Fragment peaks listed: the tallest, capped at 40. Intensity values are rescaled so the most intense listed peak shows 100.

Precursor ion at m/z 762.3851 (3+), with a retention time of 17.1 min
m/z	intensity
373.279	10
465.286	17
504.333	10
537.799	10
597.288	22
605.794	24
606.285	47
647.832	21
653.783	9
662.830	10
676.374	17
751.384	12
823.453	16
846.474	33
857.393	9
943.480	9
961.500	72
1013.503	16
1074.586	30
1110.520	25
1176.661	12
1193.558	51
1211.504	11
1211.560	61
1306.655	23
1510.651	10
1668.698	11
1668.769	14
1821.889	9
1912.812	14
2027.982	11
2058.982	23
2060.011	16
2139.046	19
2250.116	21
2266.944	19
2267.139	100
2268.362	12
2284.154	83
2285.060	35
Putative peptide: IAEEFYQ(+0.98)LDTIDATVNLGGSK, 55% / IAEEFYQLDTIDATVNLGGSK picked at isotope +1, 20% / something unlisted, 25%
The 1 Da shift has two readings: isotope or deamidation.
Explained peaks under the best match: 537.799 = y11++, 846.474 = y9+, 943.480 = y10-H2O+, 961.500 = y10+, 1074.586 = y11+, 1110.520 = b9+, 1193.558 = b10-H2O+, 1211.560 = b10+, 1306.655 = b11-H2O+, 2139.046 = b20+

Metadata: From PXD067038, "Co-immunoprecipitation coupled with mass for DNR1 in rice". The origin of the sample is Oryza sativa. The study seeks protein interactors of DNR1, a rice factor regulating nitrogen use efficiency. DNR1-Flag was immunoprecipitated from transgenic rice lines and co-purified proteins were identified by mass spectrometry. Sample details: strain: Zhonghua 11; genotype: pAct::DNR1-Flag transgenic; treatment: anti-Flag co-immunoprecipitation of DNR1-Flag; extract: anti-Flag immunoprecipitate, gel band. The protease used was trypsin. The instrument was autoflex, and the fragmentation method was CID.